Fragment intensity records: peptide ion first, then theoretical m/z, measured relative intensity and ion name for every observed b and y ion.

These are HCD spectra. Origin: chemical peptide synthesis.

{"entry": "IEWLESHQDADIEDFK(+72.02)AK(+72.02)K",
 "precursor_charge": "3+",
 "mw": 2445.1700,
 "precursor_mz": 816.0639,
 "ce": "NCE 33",
 "mzs": [147.113,243.134,347.229,383.229,418.266,429.213,542.297,618.382,662.794,712.351,765.451,783.857,844.910,880.477,888.426,952.947,1009.520,1102.529,1122.604,1138.516,1167.050,1209.553,1237.631,1308.668,1324.580,1423.695,1551.754],
 "intensities": [386,992,712,315,742,279,76,405,63,71,448,157,150,736,157,136,999,532,240,112,148,100,219,176,734,207,106],
 "annotation": ["y1","b2","y2","y5^2+","y3","b3","b4","y4","b11^2+","y11^2+","y5","b13^2+","y13^2+","y6","y14^2+","y15^2+","y7","y17^2+","y8","b9","y18^2+","b10","y9","y10","b11","y11","y12"]}

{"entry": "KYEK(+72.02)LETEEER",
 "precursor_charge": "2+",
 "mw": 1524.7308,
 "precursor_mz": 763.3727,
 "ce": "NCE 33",
 "mzs": [175.119,292.166,304.162,421.208,433.204,453.214,562.247,621.324,663.294,699.325,734.408,792.337,863.451,905.421,964.499,1093.541,1105.537,1222.584,1234.580,1351.626,1397.643],
 "intensities": [522,203,391,139,147,25,67,119,402,33,94,638,49,773,29,31,677,80,999,25,862],
 "annotation": ["y1","b2","y2","b3","y3","y7^2+","y4","b4","y5","y10^2+","b5","y6","b6","y7","b7","b8","y8","b9","y9","b10","y10"]}

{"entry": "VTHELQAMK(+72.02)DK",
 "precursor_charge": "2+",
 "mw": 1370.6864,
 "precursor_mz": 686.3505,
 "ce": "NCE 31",
 "mzs": [147.113,201.123,262.140,338.182,390.206,453.242,455.726,462.256,467.225,555.784,580.309,586.292,593.296,613.298,636.816,664.333,708.367,779.405,792.392,905.476,910.445,1034.519,1110.561,1171.578,1225.588,1272.625],
 "intensities": [194,86,231,287,6,7,5,212,268,4,137,999,155,6,320,244,69,90,210,421,97,442,20,123,33,12],
 "annotation": ["y1","b2","y2","b3","b7^2+","y7^2+","b8^2+","y3","b4","b9^2+","b5","y9^2+","y4","b10^2+","y10^2+","y5","b6","b7","y6","y7","b8","y8","b9","y9","b10","y10"]}

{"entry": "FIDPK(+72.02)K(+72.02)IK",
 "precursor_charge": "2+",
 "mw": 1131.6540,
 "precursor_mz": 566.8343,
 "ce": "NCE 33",
 "mzs": [147.113,260.197,261.160,376.187,379.245,436.758,460.313,660.429,757.482,872.509,985.593],
 "intensities": [129,30,170,104,248,30,171,88,999,590,45],
 "annotation": ["y1","y2","b2","b3","y5^2+","y6^2+","y3","y4","y5","y6","y7"]}

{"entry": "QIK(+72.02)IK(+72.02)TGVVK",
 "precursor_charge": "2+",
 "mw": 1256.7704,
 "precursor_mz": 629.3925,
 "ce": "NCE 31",
 "mzs": [147.113,242.150,246.181,345.250,378.237,402.271,408.763,442.266,457.271,503.319,508.821,555.350,556.340,565.363,703.435,816.519,856.514,913.535,1016.635,1111.672,1129.719],
 "intensities": [566,248,448,77,3,282,40,161,14,533,316,21,4,42,999,806,3,7,760,8,27],
 "annotation": ["y1","b2","y2","y3","b5^2+","y4","y7^2+","b3","b7^2+","y5","y8^2+","b4","b9^2+","y9^2+","y6","y7","b6","b7","y8","b9","y9"]}

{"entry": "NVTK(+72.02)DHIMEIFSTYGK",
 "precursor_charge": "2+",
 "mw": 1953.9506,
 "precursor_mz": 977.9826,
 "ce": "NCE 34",
 "mzs": [147.113,204.134,214.119,315.166,367.198,468.245,515.282,555.277,570.771,627.313,630.309,663.332,700.848,702.346,720.845,767.368,815.430,820.903,871.427,880.452,920.961,944.472,1011.493,1075.513,1140.535,1188.597,1253.620,1325.656,1400.688,1440.683,1487.720,1588.768,1640.799,1741.847],
 "intensities": [313,999,494,187,919,455,54,535,126,62,144,69,17,510,30,749,247,97,321,546,28,231,330,659,928,331,662,309,253,291,66,43,82,160],
 "annotation": ["y1","y2","b2","b3","y3","y4","b4","y5","b9^2+","b10^2+","b5","y11^2+","b11^2+","y6","y12^2+","b6","y7","y13^2+","y14^2+","b7","y15^2+","y8","b8","y9","b9","y10","b10","y11","b11","y12","b12","b13","y13","y14"]}

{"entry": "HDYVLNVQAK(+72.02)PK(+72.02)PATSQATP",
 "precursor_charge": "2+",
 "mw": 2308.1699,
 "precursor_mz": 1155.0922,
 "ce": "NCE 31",
 "mzs": [116.071,217.118,253.093,416.156,416.214,515.225,604.294,628.309,675.331,742.352,772.384,841.420,853.449,969.479,972.500,1040.516,1047.037,1069.552,1240.632,1269.668,1337.685,1537.801],
 "intensities": [222,155,126,33,154,476,33,185,16,504,291,609,16,204,124,461,29,172,999,29,76,300],
 "annotation": ["y1","y2","b2","b3","y4","b4","y6","b5","y7","b6","y8","b7","b14^2+","b8","y9","b9","b18^2+","y10","b10","y11","b11","b12"]}

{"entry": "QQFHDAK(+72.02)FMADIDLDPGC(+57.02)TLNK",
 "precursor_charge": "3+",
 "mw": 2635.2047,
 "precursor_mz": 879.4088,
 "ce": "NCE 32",
 "mzs": [131.081,147.113,257.124,261.156,374.240,404.193,464.220,475.287,537.754,541.252,566.769,603.274,638.793,656.279,692.340,696.306,727.316,752.848,781.863,810.362,927.432,990.974,1074.500,1117.017,1132.530,1205.541,1245.614,1276.578,1391.605,1732.800],
 "intensities": [127,439,280,434,89,121,999,125,537,83,533,223,21,100,205,259,491,48,63,75,877,87,676,53,233,226,70,19,276,30],
 "annotation": ["y2^2+","y1","b2","y2","y3","b3","b7^2+","y4","b8^2+","b4","y10^2+","b9^2+","b10^2+","b5","y6","b11^2+","b6","b12^2+","y14^2+","b13^2+","b7","y17^2+","b8","y19^2+","y10","b9","y11","b10","b11","b14"]}

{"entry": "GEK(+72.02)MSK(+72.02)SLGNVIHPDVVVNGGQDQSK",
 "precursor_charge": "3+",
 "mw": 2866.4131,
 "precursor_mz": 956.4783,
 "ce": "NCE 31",
 "mzs": [147.113,187.071,234.145,362.203,387.187,403.192,477.230,518.228,605.260,662.310,719.332,740.363,796.905,805.376,811.914,833.375,846.439,892.408,903.461,931.971,968.496,988.513,1031.512,1032.029,1103.562,1130.580,1132.073,1132.088,1175.604,1176.557,1241.124,1245.607,1341.182,1342.660,1479.719,1592.803],
 "intensities": [70,154,42,174,999,33,64,49,117,8,97,107,4,61,22,125,64,21,67,209,4,72,87,407,6,40,97,97,613,45,230,21,14,460,130,53],
 "annotation": ["y1","b2","y2","y3","b3","b6^2+","y4","b4","b5","y6","y7","y14^2+","y15^2+","b6","b14^2+","y8","y16^2+","b7","y17^2+","y18^2+","b17^2+","y19^2+","y10","y20^2+","b20^2+","y11","b21^2+","y21^2+","y22^2+","b10","y23^2+","y12","y24^2+","y13","y14","y15"]}

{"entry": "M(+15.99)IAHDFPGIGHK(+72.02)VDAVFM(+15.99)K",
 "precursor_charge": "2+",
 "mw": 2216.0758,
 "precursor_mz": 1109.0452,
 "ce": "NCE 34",
 "mzs": [147.113,261.127,294.148,611.322,828.371,1055.498],
 "intensities": [288,253,983,418,727,999],
 "annotation": ["y1","b2","y2","y5","b7","b10"]}